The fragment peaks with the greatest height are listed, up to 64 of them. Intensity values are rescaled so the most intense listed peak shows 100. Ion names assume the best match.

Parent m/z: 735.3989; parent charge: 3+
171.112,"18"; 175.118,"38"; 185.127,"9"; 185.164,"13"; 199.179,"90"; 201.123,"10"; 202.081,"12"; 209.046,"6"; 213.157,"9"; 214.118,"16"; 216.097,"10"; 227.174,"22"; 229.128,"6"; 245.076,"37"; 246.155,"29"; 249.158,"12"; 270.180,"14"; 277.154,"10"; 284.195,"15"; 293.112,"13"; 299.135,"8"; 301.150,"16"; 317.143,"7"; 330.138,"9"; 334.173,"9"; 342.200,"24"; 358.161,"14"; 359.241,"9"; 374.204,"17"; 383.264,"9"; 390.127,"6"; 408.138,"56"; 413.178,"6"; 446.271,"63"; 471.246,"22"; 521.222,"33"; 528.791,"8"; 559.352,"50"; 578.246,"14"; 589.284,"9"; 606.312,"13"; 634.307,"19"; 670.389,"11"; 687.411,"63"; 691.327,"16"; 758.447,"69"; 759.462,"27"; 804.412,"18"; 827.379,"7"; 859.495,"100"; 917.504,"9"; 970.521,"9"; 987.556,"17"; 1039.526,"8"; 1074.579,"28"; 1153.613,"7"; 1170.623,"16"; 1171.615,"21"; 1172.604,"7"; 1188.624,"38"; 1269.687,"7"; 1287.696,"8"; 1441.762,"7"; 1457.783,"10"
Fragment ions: 175.118 [y1]; 246.155 [y2]; 359.241 [y3]; 446.271 [y4]; 559.352 [y5]; 687.411 [y6]; 758.447 [y7]; 859.495 [y8]; 987.556 [y9]; 1074.579 [y10]; 1188.624 [y11]; 1287.696 [y12]; 1457.783 [y14]; 227.174 [b2]; 342.200 [b3]; 471.246 [b4]; 634.307 [b5]; 804.412 [b7]; 917.504 [b8]; 229.128 [y2-NH3]; 670.389 [y6-NH3]; 970.521 [y9-NH3]; 528.791 [y10-H2O^2]; 1170.623 [y11-H2O]; 1269.687 [y12-H2O]; 199.179 [a2]; 606.312 [a5]; 171.112 [internal IG]; 185.127 [internal IA]; 185.164 [internal LV-CO]; 201.123 [internal LS]; 202.081 [internal NS]; 213.157 [internal LV]; 214.118 [internal VN]; 216.097 [internal SQ]; 245.076 [internal DE]; 249.158 [internal YI-CO]; 270.180 [internal GLV]; 277.154 [internal YI]; 284.195 [internal IGL]; 293.112 [internal EY]; 299.135 [internal SQT-H2O]; 301.150 [internal VNS]; 317.143 [internal SQT]; 330.138 [internal NSQ]; 334.173 [internal YIG]; 358.161 [internal IDE]; 383.264 [internal IGLV]; 390.127 [internal DEY-H2O]; 408.138 [internal DEY]; 521.222 [internal IDEY]
Putative IDs:
* LIDEYIGLVNSQTAQLSIAR	99%
Theoretical neutral mass: 2203.1848 Da | Error: -4.5 ppm | Share of listed intensity explained: 88% | Bond coverage: 18 of 19 | From protein: Cupin (NITMOv2_4099, A0A0K2GHS6) | Position in protein: 20-39 | Organism: Nitrospira moscoviensis | Observed mass: 2203.175 Da

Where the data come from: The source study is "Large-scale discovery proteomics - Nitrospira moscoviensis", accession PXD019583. The specimen is from Nitrospira moscoviensis. Sample conditions: run type: fraction series; strain: M-1; genome: NZ_CP011801.1; material: cells; medium: NOB mineral salts medium with nitrite; setting: membrane bioreactor, steady state; extract: soluble protein fraction, high pH reversed-phase fractionated; fraction: high pH fraction 7. Proteolysis: trypsin. These spectra were measured on Q Exactive.